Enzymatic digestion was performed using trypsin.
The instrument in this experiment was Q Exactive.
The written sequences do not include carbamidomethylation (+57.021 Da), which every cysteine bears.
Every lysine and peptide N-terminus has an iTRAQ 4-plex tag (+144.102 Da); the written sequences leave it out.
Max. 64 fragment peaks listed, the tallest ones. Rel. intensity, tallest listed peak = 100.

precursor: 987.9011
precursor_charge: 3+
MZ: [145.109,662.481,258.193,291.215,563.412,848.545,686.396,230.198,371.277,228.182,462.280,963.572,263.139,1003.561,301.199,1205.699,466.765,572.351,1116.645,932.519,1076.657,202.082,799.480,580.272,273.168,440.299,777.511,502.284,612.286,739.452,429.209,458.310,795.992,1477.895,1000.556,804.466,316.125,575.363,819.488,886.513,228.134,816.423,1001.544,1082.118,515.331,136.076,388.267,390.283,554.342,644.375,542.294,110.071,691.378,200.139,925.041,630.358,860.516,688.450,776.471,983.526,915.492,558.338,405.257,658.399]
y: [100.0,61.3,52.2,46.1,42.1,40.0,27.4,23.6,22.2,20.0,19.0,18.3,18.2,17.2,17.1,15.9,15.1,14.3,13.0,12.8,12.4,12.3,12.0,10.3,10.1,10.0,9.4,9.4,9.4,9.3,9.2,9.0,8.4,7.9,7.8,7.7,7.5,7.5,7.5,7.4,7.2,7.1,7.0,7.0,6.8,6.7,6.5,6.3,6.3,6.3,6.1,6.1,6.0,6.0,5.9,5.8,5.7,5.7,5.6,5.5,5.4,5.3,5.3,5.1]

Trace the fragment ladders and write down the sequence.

The precursor ion at m/z 987.9011 carries charge 3+, so its neutral mass is 2960.681 Da.

From the C-terminus, the y series, with water plus one proton (19.018) as its origin:
y1 291.215: +272.197 = K(+144.10)
y2 563.412: +272.197 = K(+144.10)
y3 662.481: +99.069 = V
y4 777.511: +115.030 = D
y5 848.545: +71.034 = A
y6 963.572: +115.027 = D
y7 1076.657: +113.085 = L/I
y8 1205.699: +129.042 = E
y9 1477.895: +272.196 = K(+144.10)
Mass difference, last y ion to MH+: 1483.79 = residues left unassigned

b series read N-terminus first; origin at a proton (1.007):
b1 258.193: +257.186 = L/I with the terminal +144.10
b2 371.277: +113.084 = L/I
b3 458.310: +87.033 = S
b4 572.351: +114.041 = N
b5 686.396: +114.045 = N
b6 799.480: +113.084 = L/I
b7 886.513: +87.033 = S
b8 1000.556: +114.043 = N

Joining the ladders at b 1000.556 and y 1477.895: 484.25 = residues left unassigned

Partial sequence: LLSNNLSN[484.25 Da]KELDADVKK. L = Leu or Ile.

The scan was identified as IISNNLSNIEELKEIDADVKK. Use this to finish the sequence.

IEEL weighs 484.253, for the gap of 484.25.
The whole peptide comes to 2960.688 Da, against 2960.681 measured.

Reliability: 0.99
Fragment ions: 145.109 is whole tag, 200.139 is int(NL-28), 202.082 is int(SN), 228.134 is int(NL), 230.198 is a1, 258.193 is b1, 291.215 is y1, 316.125 is int(SNN), 371.277 is b2, 429.209 is int(ISNN), 440.299 is b3-18, 458.310 is b3, 515.331 is int(ELK), 554.342 is b4-18, 558.338 is int(ADVK), 563.412 is y2, 572.351 is b4, 630.358 is int(KEID), 644.375 is int(EELK), 658.399 is a5, 662.481 is y3, 686.396 is b5, 739.452 is y9(2+), 777.511 is y4, 795.992 is y10(2+), 799.480 is b6, 848.545 is y5, 860.516 is y11(2+), 886.513 is b7, 925.041 is y12(2+), 963.572 is y6, 983.526 is b8-17, 1000.556 is b8, 1076.657 is y7, 1082.118 is y15(2+), 1205.699 is y8, 1477.895 is y9